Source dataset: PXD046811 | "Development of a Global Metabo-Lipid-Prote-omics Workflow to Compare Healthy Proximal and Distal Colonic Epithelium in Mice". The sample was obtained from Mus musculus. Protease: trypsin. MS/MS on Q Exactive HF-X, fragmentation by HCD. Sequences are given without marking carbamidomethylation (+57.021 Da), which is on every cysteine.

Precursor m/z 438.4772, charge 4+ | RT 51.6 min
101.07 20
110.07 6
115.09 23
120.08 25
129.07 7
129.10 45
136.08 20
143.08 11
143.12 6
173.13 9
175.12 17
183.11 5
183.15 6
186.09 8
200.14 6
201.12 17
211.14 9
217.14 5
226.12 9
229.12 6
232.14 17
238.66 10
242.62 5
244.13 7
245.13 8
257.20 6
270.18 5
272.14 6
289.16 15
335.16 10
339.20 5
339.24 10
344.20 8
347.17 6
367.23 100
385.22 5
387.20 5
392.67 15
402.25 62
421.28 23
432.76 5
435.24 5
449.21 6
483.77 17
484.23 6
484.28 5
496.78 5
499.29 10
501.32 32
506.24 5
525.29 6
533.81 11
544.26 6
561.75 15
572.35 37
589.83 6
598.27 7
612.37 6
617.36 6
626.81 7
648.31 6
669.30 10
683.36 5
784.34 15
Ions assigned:
175.12 y1
232.14 y2
347.17 y3
484.23 y4
242.62 y4^2+
598.27 y5
669.30 y6
335.16 y6^2+
784.34 y7
392.67 y7^2+
449.21 y8^2+
506.24 y9^2+
626.81 y11^2+
143.08 b2
499.29 b5
612.37 b6
484.28 b9^2+
561.75 y10-NH3^2+
115.09 a2
101.07 immonium Q
110.07 immonium H
Leading candidate: AADKLIQNLDANHDGR
How sure: 0.99
Calculated monoisotopic mass: 1749.8758 Da | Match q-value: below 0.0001 | Source protein: Protein S100-A16 (S100a16, Q9D708) | Protein positions: 58-73 | Species: Mus musculus | Order not shown by the fragments: D3-L5